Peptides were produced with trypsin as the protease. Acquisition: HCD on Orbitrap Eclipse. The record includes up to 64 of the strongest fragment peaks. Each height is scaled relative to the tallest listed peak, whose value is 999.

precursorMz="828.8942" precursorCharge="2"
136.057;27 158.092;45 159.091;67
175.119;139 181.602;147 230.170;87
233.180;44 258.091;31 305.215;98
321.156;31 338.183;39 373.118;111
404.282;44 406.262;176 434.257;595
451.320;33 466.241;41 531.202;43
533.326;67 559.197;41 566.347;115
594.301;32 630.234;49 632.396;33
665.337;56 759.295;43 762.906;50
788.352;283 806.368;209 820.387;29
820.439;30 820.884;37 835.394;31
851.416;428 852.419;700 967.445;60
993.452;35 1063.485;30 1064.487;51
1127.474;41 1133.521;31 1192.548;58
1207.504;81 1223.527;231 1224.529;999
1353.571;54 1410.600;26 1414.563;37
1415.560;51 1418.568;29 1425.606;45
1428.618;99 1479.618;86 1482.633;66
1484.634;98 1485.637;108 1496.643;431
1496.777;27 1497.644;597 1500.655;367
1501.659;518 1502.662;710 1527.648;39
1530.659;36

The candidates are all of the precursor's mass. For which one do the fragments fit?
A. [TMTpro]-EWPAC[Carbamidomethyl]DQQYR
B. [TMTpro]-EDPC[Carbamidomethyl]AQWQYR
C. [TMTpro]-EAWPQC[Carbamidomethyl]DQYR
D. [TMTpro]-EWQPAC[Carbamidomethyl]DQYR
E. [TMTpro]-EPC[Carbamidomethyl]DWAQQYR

E = [TMTpro]-EPC[Carbamidomethyl]DWAQQYR. The b and y ions that match come to 7 for A, 7 for B, 5 for C, 5 for D and 10 for E.

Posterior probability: 0.99
Annotation:
| m/z | ion |
|---|---|
| 434.257 | b1+ |
| 851.416 | y6+ |
| 788.352 | b4-H2O+ |
| 1223.527 | y9+ |
| 806.368 | b4+ |
| 406.262 | a1+ |
| 175.119 | y1+ |
| 373.118 | int PC[Carbamidomethyl]D |
| 305.215 | intact tag |
| 159.091 | immonium W |
| 665.337 | y5+ |
| 630.234 | int PC[Carbamidomethyl]DWA |
| 158.092 | y1-NH3+ |
| 559.197 | int PC[Carbamidomethyl]DW |
| 466.241 | y3+ |
| 338.183 | y2+ |
| 594.301 | y4+ |
| 321.156 | y2-NH3+ |
| 1063.485 | b6+ |